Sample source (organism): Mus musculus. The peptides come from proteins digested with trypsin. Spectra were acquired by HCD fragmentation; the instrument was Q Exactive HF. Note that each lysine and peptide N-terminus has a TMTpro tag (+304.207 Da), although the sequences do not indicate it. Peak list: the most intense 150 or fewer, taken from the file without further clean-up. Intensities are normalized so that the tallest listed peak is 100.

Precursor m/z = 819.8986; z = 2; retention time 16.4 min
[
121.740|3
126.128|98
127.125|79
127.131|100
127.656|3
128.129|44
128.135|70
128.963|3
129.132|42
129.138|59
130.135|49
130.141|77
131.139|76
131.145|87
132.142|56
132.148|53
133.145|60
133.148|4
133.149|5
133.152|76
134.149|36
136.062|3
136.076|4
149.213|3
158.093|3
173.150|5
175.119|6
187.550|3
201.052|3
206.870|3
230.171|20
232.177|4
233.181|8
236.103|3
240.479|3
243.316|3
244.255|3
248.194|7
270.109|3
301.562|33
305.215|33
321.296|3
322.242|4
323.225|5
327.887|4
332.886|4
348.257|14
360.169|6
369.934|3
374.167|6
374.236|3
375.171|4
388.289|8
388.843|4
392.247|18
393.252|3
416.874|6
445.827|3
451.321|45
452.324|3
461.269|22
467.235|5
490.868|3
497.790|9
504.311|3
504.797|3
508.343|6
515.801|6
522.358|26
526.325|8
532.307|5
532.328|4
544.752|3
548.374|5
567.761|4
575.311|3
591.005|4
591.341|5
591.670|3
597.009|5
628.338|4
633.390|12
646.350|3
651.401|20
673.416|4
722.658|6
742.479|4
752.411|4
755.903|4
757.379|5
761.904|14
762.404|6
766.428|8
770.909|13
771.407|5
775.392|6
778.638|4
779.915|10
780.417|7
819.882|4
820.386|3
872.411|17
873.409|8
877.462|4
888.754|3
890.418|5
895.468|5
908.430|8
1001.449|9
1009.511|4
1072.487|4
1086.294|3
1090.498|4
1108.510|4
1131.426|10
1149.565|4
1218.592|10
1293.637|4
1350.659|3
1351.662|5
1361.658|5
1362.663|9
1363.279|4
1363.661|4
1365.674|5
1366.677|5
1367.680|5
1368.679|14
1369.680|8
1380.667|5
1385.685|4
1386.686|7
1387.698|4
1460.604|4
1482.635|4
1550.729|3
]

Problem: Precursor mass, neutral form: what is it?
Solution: 1637.783 Da, obtained as 2 × (m/z − 1.00728).

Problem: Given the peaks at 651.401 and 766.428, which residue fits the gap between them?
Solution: Here the gap is 115.027, a match for aspartate (D) with its residue mass of 115.027.

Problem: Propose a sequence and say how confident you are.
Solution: SS(+79.97)ANEDEAK (confidence 95%)

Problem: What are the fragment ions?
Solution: y1 at 451.32, y2 at 522.36, y3 at 651.40, y4 at 766.43, y5 at 895.47, y6 at 1009.51, b1 at 392.25, y3-H2O at 633.39, y5-H2O at 877.46, y8-H3PO4 at 1149.57, b2-H3PO4 at 461.27, b3-H3PO4 at 532.31, b4-H3PO4 at 646.35, b5-H3PO4 at 775.39, b6-H3PO4 at 890.42, b8-H3PO4 at 1090.50, precursor-H3PO4(2+) at 770.91, tag ion at 305.22, reporter at 126.13, reporter at 127.13, reporter at 127.13, reporter at 128.13, reporter at 128.14, reporter at 129.13, reporter at 129.14, reporter at 130.14, reporter at 130.14, reporter at 131.14, reporter at 131.15, reporter at 132.14, reporter at 132.15, reporter at 133.15, reporter at 133.15, reporter at 133.15, reporter at 133.15, reporter at 134.15, b1 M+1 at 393.25, y1 M+1 at 452.32, precursor-H3PO4(2+) M+1 at 771.41

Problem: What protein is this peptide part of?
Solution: Synapsin-2 (Syn2, Q64332), residues 561 to 569.

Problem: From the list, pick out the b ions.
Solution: b1.